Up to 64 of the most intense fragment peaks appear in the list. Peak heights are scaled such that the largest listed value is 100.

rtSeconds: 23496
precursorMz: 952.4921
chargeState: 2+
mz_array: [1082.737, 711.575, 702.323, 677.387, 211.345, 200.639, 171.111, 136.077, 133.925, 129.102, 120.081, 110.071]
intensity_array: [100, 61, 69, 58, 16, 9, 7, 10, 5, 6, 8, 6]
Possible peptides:
1. KLYC[Carbamidomethyl]KQDYQQLFAAK - 60%
2. none of these - 40%
Observed mass: 1902.970 Da
Fragment annotation: {"120.081": "imm. F", "129.102": "y(1)-H2O", "136.077": "imm. Y", "677.387": "y(6)"}

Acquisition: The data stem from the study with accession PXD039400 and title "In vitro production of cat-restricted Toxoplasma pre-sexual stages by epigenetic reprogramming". Species in the dataset: Homo sapiens and Toxoplasma gondii RH. Sample conditions: strain: RH AP2XII-1 mAID / AP2XI-2 mAID; material: infected human foreskin fibroblast cells; genotype: AP2XII-1 and AP2XI-2 conditional double knockdown (auxin-inducible degron); treatment: indole-3-acetic acid (AP2 depletion); time: 48 h; medium: DMEM with 10% fetal bovine serum. The proteins had been digested by trypsin. Instrument | Q Exactive HF.